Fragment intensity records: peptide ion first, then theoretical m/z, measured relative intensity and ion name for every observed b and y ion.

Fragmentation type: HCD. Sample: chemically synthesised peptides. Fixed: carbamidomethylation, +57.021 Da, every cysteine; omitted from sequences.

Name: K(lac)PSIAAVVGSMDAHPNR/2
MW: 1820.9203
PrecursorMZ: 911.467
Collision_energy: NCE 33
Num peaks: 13
175.119 100 y1+
289.162 32 y2+
298.176 31 b2+
385.208 23 b3+
386.215 32 y3+
594.311 24 y5+
640.366 13 b6+
927.410 12 y8+
984.432 17 y9+
1083.500 43 y10+
1182.568 20 y11+
1253.606 18 y12+
1324.643 12 y13+

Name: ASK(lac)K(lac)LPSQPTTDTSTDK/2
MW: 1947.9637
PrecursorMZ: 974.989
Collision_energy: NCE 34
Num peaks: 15
147.113 4 y1+
262.140 7 y2+
359.193 19 b3+
450.219 5 y4+
541.298 9 b9++
551.267 12 y5+
559.309 22 b4+
666.294 6 y6+
672.393 9 b5+
767.342 7 y7+
868.389 2 y8+
965.442 63 y9+
1180.533 9 y11+
1277.586 100 y12+
1390.670 13 y13+

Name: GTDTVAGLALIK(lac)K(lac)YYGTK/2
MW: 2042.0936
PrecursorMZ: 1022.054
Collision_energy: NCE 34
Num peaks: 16
147.113 44 y1+
159.076 22 b2+
248.160 17 y2+
305.182 32 y3+
375.151 56 b4+
468.245 66 y4+
631.309 100 y5+
831.425 47 y6+
993.543 48 y17++
1031.541 74 y7+
1144.625 50 y8+
1257.709 45 y9+
1328.746 99 y10+
1498.852 47 y12+
1569.889 51 y13+
1770.005 60 y15+

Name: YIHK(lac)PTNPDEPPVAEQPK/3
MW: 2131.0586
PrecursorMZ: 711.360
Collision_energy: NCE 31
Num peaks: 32
147.113 57 y1+
244.166 18 y2+
277.155 71 b2+
336.190 1 y6++
356.195 1 b5++
372.224 2 y3+
384.716 26 y7++
406.719 2 b6++
414.214 18 b3+
433.243 100 y8++
463.740 6 b7++
501.267 12 y4+
555.277 2 y10++
569.780 3 b9++
572.304 10 y5+
603.804 13 y11++
614.330 36 b4+
634.301 15 b10++
671.372 9 y6+
759.875 3 y14++
768.425 50 y7+
812.430 11 b6+
816.407 14 b14++
865.478 56 y8+
926.473 35 b7+
928.463 5 y16++
994.520 3 y9+
1109.547 3 y10+
1138.553 10 b9+
1267.595 15 b10+
1364.648 10 b11+
1560.769 1 b13+

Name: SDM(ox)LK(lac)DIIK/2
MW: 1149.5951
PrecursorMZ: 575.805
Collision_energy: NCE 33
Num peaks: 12
147.113 100 y1+
203.066 17 b2+
260.197 30 y2+
350.102 33 b3+
373.281 18 y3+
446.210 6 b7++
474.775 8 y7++
488.308 40 y4+
688.424 67 y5+
778.329 10 b6+
801.508 64 y6+
948.543 18 y7+

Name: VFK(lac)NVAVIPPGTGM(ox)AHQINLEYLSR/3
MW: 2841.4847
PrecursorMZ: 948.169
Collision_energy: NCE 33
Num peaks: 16
175.119 17 y1+
447.260 9 b3+
538.298 9 y4+
561.303 9 b4+
660.372 10 b5+
731.409 8 b6+
853.420 6 y15++
901.946 15 y16++
918.477 86 b17++
950.473 100 y17++
975.019 5 b18++
1007.015 8 y18++
1007.552 6 y8+
1135.611 6 y9+
1137.667 5 b10+
1272.670 7 y10+

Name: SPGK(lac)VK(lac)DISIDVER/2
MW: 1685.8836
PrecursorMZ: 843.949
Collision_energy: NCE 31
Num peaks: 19
175.119 100 y1+
185.092 25 b2+
242.114 33 b3+
304.162 45 y2+
403.230 17 y3+
442.230 50 b4+
518.257 41 y4+
541.298 31 b5+
585.324 69 b10++
642.838 3 b11++
692.372 7 b12++
718.373 20 y6+
741.414 3 b6+
756.893 9 b13++
831.457 55 y7+
856.441 8 b7+
946.484 45 y8+
1146.600 52 y9+
1245.668 23 y10+

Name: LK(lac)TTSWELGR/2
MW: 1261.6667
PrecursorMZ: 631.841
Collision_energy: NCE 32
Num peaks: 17
175.119 24 y1+
232.140 6 y2+
302.171 8 b5++
314.207 37 b2+
345.224 8 y3+
395.211 1 b6++
415.255 11 b3+
424.717 1 y7++
474.267 11 y4+
516.303 1 b4+
575.299 13 y9++
603.335 3 b5+
660.346 9 y5+
747.378 13 y6+
848.426 33 y7+
949.474 100 y8+
1149.590 4 y9+

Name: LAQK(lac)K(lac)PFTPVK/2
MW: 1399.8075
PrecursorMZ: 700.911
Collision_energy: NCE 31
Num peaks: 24
147.113 53 y1+
185.128 32 b2+
246.181 6 y2+
313.187 19 b3+
343.234 63 y3+
357.213 5 b5++
405.740 2 b6++
444.282 17 y4+
444.763 3 y7++
479.274 1 b7++
513.303 34 b4+
544.821 20 y8++
578.324 1 b9++
608.850 17 y9++
627.858 3 b10++
644.369 4 y10++
688.403 100 y6+
713.419 7 b5+
810.472 1 b6+
888.519 42 y7+
1058.588 2 b8+
1088.635 30 y8+
1155.641 3 b9+
1216.694 8 y9+